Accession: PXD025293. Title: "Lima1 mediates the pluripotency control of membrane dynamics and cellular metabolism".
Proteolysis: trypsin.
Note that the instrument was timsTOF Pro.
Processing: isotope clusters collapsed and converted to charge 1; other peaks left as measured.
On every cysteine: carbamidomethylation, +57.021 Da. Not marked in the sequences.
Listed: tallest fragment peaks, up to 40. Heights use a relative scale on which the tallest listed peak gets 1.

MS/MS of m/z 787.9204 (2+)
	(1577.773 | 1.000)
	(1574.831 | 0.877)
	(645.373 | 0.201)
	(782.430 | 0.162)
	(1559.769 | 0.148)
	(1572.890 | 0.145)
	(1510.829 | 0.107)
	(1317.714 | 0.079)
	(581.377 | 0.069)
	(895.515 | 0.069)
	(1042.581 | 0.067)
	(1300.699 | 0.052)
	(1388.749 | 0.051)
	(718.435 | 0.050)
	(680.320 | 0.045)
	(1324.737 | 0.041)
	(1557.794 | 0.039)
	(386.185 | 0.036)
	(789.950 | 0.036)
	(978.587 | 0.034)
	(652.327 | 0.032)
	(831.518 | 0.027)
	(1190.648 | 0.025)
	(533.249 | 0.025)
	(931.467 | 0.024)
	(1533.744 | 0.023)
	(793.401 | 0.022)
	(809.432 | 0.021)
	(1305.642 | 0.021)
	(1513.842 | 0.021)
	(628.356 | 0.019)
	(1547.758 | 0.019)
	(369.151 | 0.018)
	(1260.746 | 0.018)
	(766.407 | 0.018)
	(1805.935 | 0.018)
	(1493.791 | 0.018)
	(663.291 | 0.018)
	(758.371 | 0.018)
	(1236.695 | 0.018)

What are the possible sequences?
WAQFFIHPLM[+15.9949]IR - 0.99

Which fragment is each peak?
y5+ at 645.373; y6+ at 782.430; y7+ at 895.515; y8+ at 1042.581; y10+ at 1317.714; y11+ at 1388.749; b3+ at 386.185; b4+ at 533.249; b5+ at 680.320; b6+ at 793.401; y5-CH4SO+ at 581.377; y6-CH4SO+ at 718.435; y7-CH4SO+ at 831.518; y8-CH4SO+ at 978.587; y10-NH3+ at 1300.699; b3-NH3+ at 369.151; b5-NH3+ at 663.291; a5+ at 652.327; precursor+ at 1574.831

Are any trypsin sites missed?
No.